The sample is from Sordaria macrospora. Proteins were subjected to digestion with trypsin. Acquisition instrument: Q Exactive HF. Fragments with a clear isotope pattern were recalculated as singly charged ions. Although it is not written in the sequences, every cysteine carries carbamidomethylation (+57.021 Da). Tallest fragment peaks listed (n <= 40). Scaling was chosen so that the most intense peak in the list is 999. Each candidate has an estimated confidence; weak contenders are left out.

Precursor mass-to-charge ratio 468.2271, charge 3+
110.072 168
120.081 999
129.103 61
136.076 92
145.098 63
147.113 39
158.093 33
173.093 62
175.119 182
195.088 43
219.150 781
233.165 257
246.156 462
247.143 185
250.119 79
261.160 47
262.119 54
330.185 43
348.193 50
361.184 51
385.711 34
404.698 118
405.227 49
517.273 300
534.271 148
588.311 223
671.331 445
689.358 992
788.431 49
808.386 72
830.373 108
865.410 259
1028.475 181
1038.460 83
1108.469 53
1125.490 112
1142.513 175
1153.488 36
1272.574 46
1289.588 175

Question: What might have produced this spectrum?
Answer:
1) LFNYGHHEVMR - 99%

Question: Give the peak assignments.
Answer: 110.072 (immonium H), 120.081 (immonium F), 136.076 (immonium Y), 158.093 (y_1-NH3), 175.119 (y_1), 195.088 (int(GH)), 233.165 (a_2), 261.160 (b_2), 262.119 (int(FN)), 404.698 (y_6++), 405.227 (y_3), 534.271 (y_4), 671.331 (y_5), 808.386 (y_6), 865.410 (y_7), 1028.475 (y_8), 1125.490 (y_9-NH3), 1142.513 (y_9), 1289.588 (y_10)